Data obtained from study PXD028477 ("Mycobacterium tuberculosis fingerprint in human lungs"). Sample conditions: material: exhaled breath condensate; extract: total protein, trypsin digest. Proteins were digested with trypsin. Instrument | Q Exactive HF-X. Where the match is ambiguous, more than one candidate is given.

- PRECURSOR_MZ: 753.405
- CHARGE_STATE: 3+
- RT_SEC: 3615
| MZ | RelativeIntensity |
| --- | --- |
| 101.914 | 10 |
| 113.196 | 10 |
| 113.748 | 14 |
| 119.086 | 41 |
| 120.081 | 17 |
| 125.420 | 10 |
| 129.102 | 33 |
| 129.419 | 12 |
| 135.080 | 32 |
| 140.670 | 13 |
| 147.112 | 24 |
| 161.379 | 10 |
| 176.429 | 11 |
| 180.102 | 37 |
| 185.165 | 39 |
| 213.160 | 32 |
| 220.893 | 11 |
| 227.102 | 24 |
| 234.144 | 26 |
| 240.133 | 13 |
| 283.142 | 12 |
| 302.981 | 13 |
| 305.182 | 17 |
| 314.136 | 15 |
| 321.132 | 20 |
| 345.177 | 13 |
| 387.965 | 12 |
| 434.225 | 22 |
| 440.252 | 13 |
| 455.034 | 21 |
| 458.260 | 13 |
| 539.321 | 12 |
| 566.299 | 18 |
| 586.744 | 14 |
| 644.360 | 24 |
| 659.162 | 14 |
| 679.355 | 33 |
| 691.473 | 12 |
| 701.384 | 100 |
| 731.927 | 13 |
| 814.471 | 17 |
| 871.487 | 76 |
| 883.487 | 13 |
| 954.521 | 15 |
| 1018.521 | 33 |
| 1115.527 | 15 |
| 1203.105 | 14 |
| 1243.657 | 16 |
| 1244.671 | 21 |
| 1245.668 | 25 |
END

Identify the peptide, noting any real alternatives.
IVSTGVSGLSPEIM[Oxidation]GLGPIEASK
P(correct): 99%

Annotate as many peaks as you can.
y1-H2O (129.102); y1 (147.112); a2 (185.165); b2 (213.160); internal-PE (227.102); y2 (234.144); y3 (305.182); internal-SPE (314.136); internal-VSTG (345.177); y4 (434.225); b5-H2O (440.252); b5 (458.260); b6-H2O (539.321); y11++ (566.299); b7 (644.360); y13++ (679.355); b8 (701.384); b9 (814.471); y9 (871.487); b10-H2O (883.487); y10-CH4SO (954.521); y10 (1018.521)

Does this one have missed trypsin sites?
It has none.

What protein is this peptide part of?
Probable beta-ketoacyl CoA thiolase FadA3 (fadA3, O53422, Mycobacterium tuberculosis), residues 287 to 309.

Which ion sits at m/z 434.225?
The m/z 434.225 peak is y4, meaning the last 4 residues (EASK), charge 1+.